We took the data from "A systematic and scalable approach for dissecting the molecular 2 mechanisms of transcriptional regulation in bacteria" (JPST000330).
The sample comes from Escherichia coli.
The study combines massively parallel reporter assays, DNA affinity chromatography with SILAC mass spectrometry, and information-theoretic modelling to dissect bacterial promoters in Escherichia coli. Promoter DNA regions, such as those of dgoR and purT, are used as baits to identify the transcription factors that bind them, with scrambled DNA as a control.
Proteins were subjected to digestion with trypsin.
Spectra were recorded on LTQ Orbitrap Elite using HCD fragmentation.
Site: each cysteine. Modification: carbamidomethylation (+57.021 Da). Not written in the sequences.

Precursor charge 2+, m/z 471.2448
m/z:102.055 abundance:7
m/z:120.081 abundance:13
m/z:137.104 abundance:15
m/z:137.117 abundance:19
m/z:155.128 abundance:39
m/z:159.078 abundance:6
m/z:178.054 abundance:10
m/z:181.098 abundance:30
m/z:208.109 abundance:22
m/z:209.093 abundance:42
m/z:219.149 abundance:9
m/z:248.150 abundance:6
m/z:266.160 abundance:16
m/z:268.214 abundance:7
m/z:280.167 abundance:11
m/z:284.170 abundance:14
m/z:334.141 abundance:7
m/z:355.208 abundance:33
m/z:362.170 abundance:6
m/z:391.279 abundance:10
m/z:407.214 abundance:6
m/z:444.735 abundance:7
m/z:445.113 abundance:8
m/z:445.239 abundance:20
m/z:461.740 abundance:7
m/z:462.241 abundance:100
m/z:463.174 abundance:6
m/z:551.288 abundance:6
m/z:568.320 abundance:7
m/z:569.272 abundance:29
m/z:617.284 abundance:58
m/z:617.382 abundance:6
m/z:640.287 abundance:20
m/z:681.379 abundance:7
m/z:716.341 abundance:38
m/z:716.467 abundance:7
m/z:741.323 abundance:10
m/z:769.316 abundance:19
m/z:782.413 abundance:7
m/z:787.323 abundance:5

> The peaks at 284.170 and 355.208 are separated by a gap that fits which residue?
Subtraction gives 71.038, which matches the residue mass of alanine (A) (71.037).

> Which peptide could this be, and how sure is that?
QPVFDAEK(+8.01) (near certain)

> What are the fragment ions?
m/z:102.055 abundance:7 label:E immonium
m/z:120.081 abundance:13 label:F immonium
m/z:137.104 abundance:15 label:?
m/z:137.117 abundance:19 label:y1-H2O+
m/z:155.128 abundance:39 label:y1+
m/z:159.078 abundance:6 label:?
m/z:178.054 abundance:10 label:?
m/z:181.098 abundance:30 label:?
m/z:208.109 abundance:22 label:b2-H2O+
m/z:209.093 abundance:42 label:b2-NH3+
m/z:219.149 abundance:9 label:?
m/z:248.150 abundance:6 label:?
m/z:266.160 abundance:16 label:y2-H2O+
m/z:268.214 abundance:7 label:?
m/z:280.167 abundance:11 label:?
m/z:284.170 abundance:14 label:y2+
m/z:334.141 abundance:7 label:FDA internal
m/z:355.208 abundance:33 label:y3+
m/z:362.170 abundance:6 label:VFD internal
m/z:391.279 abundance:10 label:?
m/z:407.214 abundance:6 label:y7++
m/z:444.735 abundance:7 label:?
m/z:445.113 abundance:8 label:?
m/z:445.239 abundance:20 label:?
m/z:461.740 abundance:7 label:?
m/z:462.241 abundance:100 label:p-H2O++
m/z:463.174 abundance:6 label:?
m/z:551.288 abundance:6 label:?
m/z:568.320 abundance:7 label:?
m/z:569.272 abundance:29 label:b5-H2O+
m/z:617.284 abundance:58 label:?
m/z:617.382 abundance:6 label:?
m/z:640.287 abundance:20 label:?
m/z:681.379 abundance:7 label:?
m/z:716.341 abundance:38 label:?
m/z:716.467 abundance:7 label:?
m/z:741.323 abundance:10 label:?
m/z:769.316 abundance:19 label:?
m/z:782.413 abundance:7 label:?
m/z:787.323 abundance:5 label:?

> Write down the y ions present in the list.
y1, y2, y3 and y7.